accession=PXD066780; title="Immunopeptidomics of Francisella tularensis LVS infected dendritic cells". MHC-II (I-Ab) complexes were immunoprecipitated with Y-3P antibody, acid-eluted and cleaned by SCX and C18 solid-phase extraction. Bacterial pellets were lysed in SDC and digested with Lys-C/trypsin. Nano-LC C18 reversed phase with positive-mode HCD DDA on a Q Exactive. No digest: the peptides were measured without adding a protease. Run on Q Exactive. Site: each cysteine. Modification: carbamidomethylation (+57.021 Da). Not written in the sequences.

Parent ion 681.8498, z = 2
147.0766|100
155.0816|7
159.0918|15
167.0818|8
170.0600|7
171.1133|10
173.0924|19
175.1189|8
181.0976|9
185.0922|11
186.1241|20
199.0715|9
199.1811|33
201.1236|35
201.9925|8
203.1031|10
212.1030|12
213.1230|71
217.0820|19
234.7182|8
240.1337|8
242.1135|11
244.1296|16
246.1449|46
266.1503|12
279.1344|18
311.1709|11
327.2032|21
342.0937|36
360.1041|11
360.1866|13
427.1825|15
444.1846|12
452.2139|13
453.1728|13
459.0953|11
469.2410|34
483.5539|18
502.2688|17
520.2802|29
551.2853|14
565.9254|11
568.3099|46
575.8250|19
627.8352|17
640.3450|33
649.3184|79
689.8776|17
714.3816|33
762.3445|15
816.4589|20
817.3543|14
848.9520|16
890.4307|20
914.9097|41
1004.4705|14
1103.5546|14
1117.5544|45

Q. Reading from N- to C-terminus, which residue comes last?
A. Glutamine, written Q.

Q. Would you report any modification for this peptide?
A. No modification to report.

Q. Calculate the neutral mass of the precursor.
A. 1361.685 Da. Working: subtract the proton mass 1.00728 from the m/z, then multiply by 2.

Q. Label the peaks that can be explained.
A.
  147.0766 y1
  246.1449 y2
  360.1866 y3
  714.3816 y7
  520.2802 b4
  649.3184 b5
  890.4307 b8
  1117.5544 b10
  502.2688 b4-18
  201.1236 a2
  242.1135 internal-PSG
  327.2032 internal-INV
  469.2410 internal-PSGIN
  568.3099 internal-PSGINV

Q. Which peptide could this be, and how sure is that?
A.
1. IDKYEPSGINVQ - firm

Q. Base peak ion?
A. m/z 147.0766 is y1: the last residue (Q), charge 1+.

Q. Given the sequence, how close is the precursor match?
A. From the calculated m/z, 681.8486, an error of +1.7 ppm follows.

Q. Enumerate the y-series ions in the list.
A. y1, y2, y3 and y7.

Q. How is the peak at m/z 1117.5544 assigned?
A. m/z: 1117.5544 | Ion: b10 | Description: the first 10 residues (IDKYEPSGIN), charge 1+